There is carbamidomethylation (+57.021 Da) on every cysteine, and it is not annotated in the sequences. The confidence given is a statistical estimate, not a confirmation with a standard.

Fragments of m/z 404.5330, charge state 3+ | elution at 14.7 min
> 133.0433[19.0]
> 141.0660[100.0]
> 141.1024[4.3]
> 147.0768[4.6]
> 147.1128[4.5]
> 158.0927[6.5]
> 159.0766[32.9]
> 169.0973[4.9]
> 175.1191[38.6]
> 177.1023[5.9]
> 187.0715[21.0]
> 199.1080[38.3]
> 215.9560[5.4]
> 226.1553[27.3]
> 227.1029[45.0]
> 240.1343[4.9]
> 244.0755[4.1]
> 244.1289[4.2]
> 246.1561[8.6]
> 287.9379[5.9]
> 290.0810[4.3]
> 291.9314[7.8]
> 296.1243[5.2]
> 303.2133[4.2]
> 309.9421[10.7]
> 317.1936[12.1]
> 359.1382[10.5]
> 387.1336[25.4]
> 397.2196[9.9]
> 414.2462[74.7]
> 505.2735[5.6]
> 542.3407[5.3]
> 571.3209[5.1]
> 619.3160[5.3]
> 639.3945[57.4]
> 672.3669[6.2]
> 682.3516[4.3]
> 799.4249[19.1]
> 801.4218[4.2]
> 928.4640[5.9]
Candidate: ADPECPKPAAR (confident)
Modified residues: only the fixed ones; Precursor mass error: +0.6 ppm; Matched intensity: 70%; Backbone bonds with an ion: 9 of 10; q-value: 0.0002; Protein match: Complement C3 (C3, A0A9L0RG95); Position in protein: 730-740; Protein's organism: Equus caballus; Precursor neutral mass: 1210.577 Da; Order taken from the database: A1-D2
Ion assignments: 133.0433 -> C(cam) immonium | 141.1024 -> PA-CO internal | 158.0927 -> y1-NH3 | 159.0766 -> a2 | 169.0973 -> PA internal | 175.1191 -> y1 | 187.0715 -> b2 | 199.1080 -> PE-CO internal | 226.1553 -> PK internal | 227.1029 -> PE internal | 240.1343 -> PAA internal | 246.1561 -> y2 | 290.0810 -> EC internal | 317.1936 -> y3 | 387.1336 -> PEC internal | 397.2196 -> y4-NH3 | 414.2462 -> y4 | 542.3407 -> y5 | 639.3945 -> y6 | 799.4249 -> y7 | 928.4640 -> y8

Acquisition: The sample analysed here came from Equus caballus. The sample: material: synovial fluid; health: healthy; collection: post mortem, abattoir; extract: ProteoMiner low-abundance protein enrichment, on-bead tryptic digest. The peptides result from digestion with trypsin. The instrument was Q Exactive.